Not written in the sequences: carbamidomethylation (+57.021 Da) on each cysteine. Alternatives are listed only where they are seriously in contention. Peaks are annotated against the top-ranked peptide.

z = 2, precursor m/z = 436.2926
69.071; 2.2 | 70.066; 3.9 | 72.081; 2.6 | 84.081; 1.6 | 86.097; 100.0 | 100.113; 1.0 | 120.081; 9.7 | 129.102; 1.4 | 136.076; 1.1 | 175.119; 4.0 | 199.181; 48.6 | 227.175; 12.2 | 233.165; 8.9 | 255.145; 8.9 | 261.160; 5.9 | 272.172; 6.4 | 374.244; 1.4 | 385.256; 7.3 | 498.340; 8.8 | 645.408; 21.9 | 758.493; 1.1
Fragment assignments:
L/I immonium: 86.097
a2: 199.181
y5: 645.408
b2: 227.175
F immonium: 120.081
y2-NH3: 255.145
int(IF-CO): 233.165
y4: 498.340
y3: 385.256
y2: 272.172
int(IF): 261.160
y1: 175.119
P immonium: 70.066
b3: 374.244
y6: 758.493
Top hit: IIFIIPR
How sure: 0.99
PTMs: none
Calculated mass: 870.5691 Da
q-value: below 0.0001
Source protein: Short chain dehydrogenase (VSAL_p840_70, B6ET41)
Protein positions: 76-82
Taxon: Aliivibrio salmonicida
Observed mass: 870.571 Da
Stretches of unproven order: none

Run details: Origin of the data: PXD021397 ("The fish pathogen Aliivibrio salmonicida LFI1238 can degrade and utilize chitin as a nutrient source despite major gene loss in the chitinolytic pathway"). Source species: Aliivibrio salmonicida LFI1238. Conditions of this sample: strain: LFI1238; medium: minimal medium with 1% beta-chitin as sole carbon source; time: mid-exponential phase. Digested with trypsin. Instrument: Q Exactive (fragmentation by HCD).